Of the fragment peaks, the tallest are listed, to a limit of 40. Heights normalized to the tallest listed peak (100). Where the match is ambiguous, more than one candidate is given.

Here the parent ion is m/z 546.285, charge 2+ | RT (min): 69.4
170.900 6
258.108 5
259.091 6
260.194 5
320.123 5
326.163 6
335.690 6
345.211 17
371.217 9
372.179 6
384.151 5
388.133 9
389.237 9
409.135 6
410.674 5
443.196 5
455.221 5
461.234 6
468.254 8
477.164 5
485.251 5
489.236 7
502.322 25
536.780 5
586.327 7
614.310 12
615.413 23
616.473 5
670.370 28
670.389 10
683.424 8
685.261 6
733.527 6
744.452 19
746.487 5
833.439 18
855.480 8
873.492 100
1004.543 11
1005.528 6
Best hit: SMEEIIELK
Confidence: 0.99
Molecular formula: C47H82N10O17S
Bond coverage: 7 of 8
Protein match: [Pyruvate dehydrogenase (acetyl-transferring)] kinase, mitochondrial (pkp1, Q9P6P9)
Location: 85-93
Ions assigned:
EE internal	259.091
y2	260.194
a3	320.123
EEI internal	372.179
y3	389.237
b4	477.164
y4	502.322
y5	615.413
y6	744.452
y7-H2O	855.480
y7	873.492
y8	1004.543

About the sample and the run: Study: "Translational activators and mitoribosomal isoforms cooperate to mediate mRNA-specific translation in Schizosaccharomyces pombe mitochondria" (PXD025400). The sample is from Schizosaccharomyces pombe 927. Sample details: material: mitochondria; extract: anti-cMyc immunoprecipitate. Protease used: trypsin. The mass spectrometer used for acquisition was timsTOF Pro.